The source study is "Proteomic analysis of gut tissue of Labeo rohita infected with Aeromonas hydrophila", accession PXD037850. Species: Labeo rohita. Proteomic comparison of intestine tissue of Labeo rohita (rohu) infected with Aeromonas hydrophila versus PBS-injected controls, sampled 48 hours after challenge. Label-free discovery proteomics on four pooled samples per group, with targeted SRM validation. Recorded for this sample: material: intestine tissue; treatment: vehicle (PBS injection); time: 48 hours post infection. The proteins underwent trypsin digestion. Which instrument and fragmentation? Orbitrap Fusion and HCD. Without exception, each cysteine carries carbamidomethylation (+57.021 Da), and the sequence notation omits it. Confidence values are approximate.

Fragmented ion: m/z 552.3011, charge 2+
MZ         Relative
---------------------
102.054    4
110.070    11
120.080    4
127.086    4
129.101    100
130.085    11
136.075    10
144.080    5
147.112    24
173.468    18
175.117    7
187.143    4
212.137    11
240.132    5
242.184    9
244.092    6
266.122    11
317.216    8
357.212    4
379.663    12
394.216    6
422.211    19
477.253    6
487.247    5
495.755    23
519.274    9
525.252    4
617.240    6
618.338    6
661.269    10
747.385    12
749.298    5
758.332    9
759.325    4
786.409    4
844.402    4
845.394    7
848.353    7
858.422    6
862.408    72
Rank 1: LKDEVSDAVK
Estimated probability: 0.99
Other candidates: -
Modifications: none; Calculated monoisotopic mass: 1102.5870 Da
Annotation: 102.05 is E immonium | 129.10 is y1-H2O | 130.09 is y1-NH3 | 147.11 is y1 | 242.18 is b2 | 317.22 is y3 | 357.21 is b3 | 487.25 is y9-NH3++ | 495.76 is y9++ | 519.27 is y5 | 618.34 is y6 | 747.39 is y7 | 844.40 is y8-H2O | 858.42 is b8 | 862.41 is y8